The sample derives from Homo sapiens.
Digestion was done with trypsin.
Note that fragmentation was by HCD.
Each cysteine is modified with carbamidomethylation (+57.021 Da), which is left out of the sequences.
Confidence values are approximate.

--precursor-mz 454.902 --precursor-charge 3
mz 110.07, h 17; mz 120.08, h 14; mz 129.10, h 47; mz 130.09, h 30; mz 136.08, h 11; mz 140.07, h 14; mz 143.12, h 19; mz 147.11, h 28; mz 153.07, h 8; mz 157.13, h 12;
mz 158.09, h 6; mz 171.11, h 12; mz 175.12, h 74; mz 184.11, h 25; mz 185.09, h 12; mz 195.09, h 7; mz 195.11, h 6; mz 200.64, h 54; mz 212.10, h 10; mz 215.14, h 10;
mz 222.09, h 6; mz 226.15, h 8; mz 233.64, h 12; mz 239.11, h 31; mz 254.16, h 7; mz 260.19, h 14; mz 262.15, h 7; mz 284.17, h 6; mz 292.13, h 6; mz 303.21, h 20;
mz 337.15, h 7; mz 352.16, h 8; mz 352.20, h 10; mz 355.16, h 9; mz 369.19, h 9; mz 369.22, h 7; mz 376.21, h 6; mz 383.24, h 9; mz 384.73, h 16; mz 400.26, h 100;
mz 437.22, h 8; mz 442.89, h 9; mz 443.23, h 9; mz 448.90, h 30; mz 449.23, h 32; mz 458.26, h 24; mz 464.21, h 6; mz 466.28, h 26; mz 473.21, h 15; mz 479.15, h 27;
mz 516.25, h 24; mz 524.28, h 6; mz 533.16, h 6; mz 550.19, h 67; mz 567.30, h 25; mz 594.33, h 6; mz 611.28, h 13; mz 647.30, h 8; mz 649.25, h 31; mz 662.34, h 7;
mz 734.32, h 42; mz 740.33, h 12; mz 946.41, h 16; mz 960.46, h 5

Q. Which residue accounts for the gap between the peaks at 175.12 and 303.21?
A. The interval measures 128.09 and matches lysine (K), residue mass 128.09.

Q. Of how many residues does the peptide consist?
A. A total of 11 residues.

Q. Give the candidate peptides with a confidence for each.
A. QTSMFPRDPKR, probability 0.98

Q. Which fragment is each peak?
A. immonium F at 120.08; y1-NH3 at 158.09; y1 at 175.12; y3²⁺ at 200.64; b2-H2O at 212.10; y2 at 303.21; PRD internal at 369.19; y6-NH3²⁺ at 376.21; y3-NH3 at 383.24; y6²⁺ at 384.73; y3 at 400.26; precursor-H2O³⁺ at 448.90; precursor-H2O³⁺ M+1 at 449.23; y7²⁺ at 458.26; b8-H2O²⁺ at 473.21; FPRD internal at 516.25; y9²⁺ at 567.30; PRDPK internal at 594.33; b8-NH3 at 946.41

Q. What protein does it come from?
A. Aspartate--tRNA ligase, cytoplasmic (DARS1, P14868), residues 488 to 498.

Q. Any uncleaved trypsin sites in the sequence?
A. It contains 2, located after R7 and K10.